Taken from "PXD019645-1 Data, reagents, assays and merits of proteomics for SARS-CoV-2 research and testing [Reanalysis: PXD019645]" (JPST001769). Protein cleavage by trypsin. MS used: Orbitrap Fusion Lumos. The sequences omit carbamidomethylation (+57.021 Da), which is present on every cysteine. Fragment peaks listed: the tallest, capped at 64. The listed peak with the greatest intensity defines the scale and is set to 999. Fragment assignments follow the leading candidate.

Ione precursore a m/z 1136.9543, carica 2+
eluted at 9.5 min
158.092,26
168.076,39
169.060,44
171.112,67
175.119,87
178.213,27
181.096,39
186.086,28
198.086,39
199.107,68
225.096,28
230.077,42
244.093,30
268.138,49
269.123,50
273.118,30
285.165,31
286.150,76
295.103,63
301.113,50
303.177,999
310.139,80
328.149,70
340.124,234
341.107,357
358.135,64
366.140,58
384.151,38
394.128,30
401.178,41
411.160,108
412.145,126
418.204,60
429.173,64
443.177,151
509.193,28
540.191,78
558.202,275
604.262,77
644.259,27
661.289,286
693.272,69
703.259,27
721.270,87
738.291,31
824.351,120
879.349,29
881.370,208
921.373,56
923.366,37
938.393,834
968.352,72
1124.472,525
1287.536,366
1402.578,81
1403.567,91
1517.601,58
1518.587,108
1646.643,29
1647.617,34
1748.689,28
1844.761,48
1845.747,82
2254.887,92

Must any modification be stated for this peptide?
No modification to report.

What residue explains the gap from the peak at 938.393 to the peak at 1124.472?
Gap: 186.079 | Match: tryptophan (W) | Residue mass: 186.079

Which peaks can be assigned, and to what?
mz,ion
175.119,y1+
303.177,y2+
418.204,y3+
604.262,y5+
661.289,y6+
824.351,y7+
881.370,y8+
938.393,y9+
1124.472,y10+
1287.536,y11+
1517.601,y13+
1646.643,y14+
186.086,b2+
358.135,b4+
429.173,b5+
285.165,y2-H2O+
286.150,y2-NH3+
401.178,y3-NH3+
644.259,y6-NH3+
921.373,y9-NH3+
693.272,y12-NH3++
168.076,b2-H2O+
169.060,b2-NH3+
225.096,b3-H2O+
340.124,b4-H2O+
341.107,b4-NH3+
411.160,b5-H2O+
412.145,b5-NH3+
509.193,b6-NH3+
968.352,b10-H2O+
158.092,a2+
171.112,internal-PT-CO
181.096,internal-PT-H2O
199.107,internal-PT
230.077,internal-GGD
244.093,internal-DQ
301.113,internal-GGDA
310.139,internal-PTE-H2O
328.149,internal-PTE
443.177,internal-PTED
558.202,internal-PTEDD
721.270,internal-PTEDDY

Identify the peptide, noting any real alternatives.
QGGDAPTEDDYWGGYGGEDQR
Reliability: 99%
Next best: none

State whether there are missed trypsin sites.
No.